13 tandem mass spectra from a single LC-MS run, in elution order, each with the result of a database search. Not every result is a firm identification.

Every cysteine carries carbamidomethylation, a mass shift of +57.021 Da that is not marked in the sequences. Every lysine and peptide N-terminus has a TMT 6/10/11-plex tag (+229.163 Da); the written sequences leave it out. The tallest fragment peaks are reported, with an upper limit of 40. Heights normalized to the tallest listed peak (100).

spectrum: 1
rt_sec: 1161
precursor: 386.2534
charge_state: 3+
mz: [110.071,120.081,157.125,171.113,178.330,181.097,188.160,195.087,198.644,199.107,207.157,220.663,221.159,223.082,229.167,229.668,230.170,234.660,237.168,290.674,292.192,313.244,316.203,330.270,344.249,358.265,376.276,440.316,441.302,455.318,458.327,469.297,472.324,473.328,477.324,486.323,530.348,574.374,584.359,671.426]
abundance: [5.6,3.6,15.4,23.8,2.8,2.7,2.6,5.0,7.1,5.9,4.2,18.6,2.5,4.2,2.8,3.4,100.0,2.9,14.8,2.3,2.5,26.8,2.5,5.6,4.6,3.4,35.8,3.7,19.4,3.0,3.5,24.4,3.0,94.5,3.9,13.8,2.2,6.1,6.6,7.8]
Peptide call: VGLQGPK (confidence 0.25)
Ion assignments:
230.170  cleaved tag
237.168  y_2^2
358.265  a_2
376.276  y_1
455.318  y_2-H2O
473.328  y_2
530.348  y_3

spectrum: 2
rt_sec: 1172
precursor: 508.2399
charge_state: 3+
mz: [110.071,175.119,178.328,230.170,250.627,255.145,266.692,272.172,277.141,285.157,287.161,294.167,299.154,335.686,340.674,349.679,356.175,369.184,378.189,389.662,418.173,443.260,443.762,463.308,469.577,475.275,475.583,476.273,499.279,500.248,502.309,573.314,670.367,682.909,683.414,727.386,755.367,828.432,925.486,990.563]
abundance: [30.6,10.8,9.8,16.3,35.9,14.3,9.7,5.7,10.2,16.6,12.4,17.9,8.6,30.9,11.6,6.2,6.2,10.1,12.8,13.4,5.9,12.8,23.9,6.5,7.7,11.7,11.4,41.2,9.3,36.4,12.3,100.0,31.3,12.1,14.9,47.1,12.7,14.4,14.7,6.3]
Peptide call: EEVGEEEESTR (confidence 0.35)
Ion assignments:
175.119  y_1
230.170  cleaved tag
755.367  b_5-H2O

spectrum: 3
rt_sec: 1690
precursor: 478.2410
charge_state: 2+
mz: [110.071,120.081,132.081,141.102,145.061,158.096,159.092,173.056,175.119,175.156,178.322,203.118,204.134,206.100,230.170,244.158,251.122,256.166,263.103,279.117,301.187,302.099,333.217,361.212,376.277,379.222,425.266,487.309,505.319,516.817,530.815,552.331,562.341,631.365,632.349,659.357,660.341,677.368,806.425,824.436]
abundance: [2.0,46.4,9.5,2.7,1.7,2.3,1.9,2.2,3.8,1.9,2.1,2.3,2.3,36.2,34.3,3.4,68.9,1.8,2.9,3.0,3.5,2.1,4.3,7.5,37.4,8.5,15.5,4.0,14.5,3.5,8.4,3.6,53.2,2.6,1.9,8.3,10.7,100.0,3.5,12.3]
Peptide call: unknown

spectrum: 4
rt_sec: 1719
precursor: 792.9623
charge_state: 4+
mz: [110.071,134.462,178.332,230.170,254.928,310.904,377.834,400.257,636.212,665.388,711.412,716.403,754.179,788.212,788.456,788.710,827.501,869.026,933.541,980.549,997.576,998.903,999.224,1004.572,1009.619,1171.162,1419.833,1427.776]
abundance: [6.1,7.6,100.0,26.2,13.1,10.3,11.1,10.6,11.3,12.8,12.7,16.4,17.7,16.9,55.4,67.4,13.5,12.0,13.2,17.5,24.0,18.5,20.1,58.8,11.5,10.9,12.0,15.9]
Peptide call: unknown

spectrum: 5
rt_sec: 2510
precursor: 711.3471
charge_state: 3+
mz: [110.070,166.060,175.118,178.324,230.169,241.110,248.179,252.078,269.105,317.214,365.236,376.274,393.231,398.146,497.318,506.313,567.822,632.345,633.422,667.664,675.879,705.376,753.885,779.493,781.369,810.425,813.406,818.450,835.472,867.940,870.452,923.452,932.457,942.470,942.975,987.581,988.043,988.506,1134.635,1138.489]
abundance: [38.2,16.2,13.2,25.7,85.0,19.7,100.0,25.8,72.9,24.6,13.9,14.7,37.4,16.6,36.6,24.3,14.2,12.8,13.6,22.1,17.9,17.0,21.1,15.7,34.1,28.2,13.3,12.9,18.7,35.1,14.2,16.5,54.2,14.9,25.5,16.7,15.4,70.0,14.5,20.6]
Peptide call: not identified

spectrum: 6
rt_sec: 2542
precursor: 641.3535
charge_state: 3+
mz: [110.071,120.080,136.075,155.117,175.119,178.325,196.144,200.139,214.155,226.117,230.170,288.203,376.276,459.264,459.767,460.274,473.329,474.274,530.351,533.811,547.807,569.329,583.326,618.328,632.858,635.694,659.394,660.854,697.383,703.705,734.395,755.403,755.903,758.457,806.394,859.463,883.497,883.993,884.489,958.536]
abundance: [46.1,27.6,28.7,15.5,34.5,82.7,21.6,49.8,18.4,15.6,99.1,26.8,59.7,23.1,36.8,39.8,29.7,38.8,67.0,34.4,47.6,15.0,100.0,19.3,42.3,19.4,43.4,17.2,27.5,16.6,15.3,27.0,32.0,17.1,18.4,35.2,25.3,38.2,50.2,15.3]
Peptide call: no reliable match

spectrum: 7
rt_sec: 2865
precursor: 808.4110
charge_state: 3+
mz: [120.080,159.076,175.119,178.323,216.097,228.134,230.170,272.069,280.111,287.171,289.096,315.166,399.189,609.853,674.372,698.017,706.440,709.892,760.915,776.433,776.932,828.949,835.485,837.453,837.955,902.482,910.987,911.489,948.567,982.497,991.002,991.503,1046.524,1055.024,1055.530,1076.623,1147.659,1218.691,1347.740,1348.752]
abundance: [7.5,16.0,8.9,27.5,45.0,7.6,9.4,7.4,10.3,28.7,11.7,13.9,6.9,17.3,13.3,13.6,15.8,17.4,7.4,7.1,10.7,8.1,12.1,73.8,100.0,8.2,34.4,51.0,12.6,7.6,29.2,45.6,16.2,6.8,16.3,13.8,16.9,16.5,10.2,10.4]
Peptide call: no reliable match

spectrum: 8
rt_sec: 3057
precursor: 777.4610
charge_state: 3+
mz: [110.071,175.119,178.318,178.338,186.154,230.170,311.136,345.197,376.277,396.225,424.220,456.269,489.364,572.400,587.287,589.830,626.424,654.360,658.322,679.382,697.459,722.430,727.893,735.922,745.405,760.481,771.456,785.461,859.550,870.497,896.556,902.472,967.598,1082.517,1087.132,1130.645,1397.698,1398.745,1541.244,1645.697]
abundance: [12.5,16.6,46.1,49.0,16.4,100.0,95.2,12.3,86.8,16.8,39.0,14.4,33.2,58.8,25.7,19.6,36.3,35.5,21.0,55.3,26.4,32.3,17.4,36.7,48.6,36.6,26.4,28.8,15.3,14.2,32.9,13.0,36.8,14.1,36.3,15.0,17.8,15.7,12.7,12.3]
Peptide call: unidentified

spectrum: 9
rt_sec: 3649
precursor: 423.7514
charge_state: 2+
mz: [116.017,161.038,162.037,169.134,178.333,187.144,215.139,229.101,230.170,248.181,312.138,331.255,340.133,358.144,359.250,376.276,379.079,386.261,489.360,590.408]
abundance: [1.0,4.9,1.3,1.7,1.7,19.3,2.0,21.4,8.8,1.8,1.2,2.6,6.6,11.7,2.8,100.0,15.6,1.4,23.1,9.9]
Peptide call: no reliable match

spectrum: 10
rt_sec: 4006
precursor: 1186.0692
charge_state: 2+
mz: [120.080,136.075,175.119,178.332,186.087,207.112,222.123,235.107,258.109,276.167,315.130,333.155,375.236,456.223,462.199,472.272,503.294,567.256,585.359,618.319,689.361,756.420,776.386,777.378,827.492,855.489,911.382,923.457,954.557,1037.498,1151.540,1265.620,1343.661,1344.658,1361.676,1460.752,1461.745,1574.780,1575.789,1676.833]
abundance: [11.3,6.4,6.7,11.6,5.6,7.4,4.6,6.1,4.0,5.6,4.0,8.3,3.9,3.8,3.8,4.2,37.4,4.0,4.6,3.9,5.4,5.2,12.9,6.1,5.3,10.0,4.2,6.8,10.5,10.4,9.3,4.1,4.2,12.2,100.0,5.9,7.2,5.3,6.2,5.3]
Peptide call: no reliable match

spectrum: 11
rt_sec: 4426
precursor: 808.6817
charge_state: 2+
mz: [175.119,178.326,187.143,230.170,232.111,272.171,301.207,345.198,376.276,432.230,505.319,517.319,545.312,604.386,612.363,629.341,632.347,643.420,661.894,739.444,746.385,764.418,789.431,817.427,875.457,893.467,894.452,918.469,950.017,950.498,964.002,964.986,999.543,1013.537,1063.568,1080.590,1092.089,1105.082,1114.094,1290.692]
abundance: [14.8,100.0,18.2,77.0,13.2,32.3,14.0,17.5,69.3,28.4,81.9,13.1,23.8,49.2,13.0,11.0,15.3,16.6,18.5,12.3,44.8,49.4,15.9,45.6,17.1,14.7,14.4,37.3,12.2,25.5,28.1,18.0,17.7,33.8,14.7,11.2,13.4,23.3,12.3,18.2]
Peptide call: unknown

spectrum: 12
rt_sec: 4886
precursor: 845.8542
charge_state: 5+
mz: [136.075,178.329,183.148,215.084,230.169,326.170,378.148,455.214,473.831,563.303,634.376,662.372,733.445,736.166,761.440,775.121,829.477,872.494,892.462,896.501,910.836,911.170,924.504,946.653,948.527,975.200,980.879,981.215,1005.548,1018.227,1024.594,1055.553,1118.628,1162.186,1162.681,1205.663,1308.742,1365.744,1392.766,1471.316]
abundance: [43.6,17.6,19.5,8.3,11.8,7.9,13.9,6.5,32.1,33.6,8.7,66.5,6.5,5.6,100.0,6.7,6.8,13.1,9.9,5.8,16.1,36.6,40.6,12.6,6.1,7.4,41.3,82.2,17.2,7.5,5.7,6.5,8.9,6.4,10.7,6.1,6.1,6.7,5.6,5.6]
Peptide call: not identified

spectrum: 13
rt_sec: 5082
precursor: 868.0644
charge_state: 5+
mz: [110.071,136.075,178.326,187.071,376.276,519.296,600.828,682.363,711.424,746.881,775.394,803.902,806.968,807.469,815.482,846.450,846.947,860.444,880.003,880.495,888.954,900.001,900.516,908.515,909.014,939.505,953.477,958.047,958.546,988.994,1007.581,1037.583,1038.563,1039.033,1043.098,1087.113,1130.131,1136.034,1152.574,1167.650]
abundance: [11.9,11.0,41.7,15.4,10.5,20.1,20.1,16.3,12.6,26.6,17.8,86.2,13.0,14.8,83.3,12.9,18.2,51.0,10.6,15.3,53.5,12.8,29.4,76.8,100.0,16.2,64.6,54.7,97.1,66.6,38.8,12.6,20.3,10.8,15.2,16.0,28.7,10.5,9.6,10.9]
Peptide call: unidentified

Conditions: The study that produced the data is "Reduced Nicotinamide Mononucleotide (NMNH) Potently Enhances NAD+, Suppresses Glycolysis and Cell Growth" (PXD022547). Sample from Homo sapiens. Sample details: material: cultured cells. Protein cleavage by trypsin. The instrument was Orbitrap Fusion Lumos, and the fragmentation method was HCD.